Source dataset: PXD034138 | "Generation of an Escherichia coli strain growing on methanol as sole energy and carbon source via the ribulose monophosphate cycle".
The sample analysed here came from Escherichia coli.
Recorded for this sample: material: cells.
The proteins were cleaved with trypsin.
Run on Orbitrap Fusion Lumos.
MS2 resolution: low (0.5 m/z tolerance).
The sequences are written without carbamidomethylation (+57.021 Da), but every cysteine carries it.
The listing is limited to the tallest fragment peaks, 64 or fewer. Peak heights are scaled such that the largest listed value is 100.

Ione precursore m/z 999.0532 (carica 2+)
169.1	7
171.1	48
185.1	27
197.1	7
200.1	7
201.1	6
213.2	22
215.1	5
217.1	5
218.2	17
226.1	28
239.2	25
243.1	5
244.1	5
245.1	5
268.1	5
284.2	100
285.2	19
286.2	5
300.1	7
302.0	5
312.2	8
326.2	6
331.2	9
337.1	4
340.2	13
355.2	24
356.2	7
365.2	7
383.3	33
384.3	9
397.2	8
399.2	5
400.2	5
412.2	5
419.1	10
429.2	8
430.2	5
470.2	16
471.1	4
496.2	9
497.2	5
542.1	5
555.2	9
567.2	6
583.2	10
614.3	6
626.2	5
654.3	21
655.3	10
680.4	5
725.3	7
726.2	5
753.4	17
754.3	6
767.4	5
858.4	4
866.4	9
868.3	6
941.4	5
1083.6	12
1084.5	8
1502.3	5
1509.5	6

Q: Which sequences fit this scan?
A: AVIVIMGDDPKEDLAVLAK, confident

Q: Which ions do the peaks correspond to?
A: 171.1 [b2+], 200.1 [y2-H2O+], 218.2 [y2+], 284.2 [b3+], 331.2 [y3+], 355.2 [a4+], 365.2 [b4-H2O+], 383.3 [b4+], 384.3 [b4+ 13C], 412.2 [y4-H2O+], 430.2 [y4+], 496.2 [b5+], 614.3 [y6+], 858.4 [y8+], 1083.6 [y10+], 1084.5 [y10+ 13C]

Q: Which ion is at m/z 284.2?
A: m/z 284.2 = b3+; the first 3 residues (AVI), charge 1+.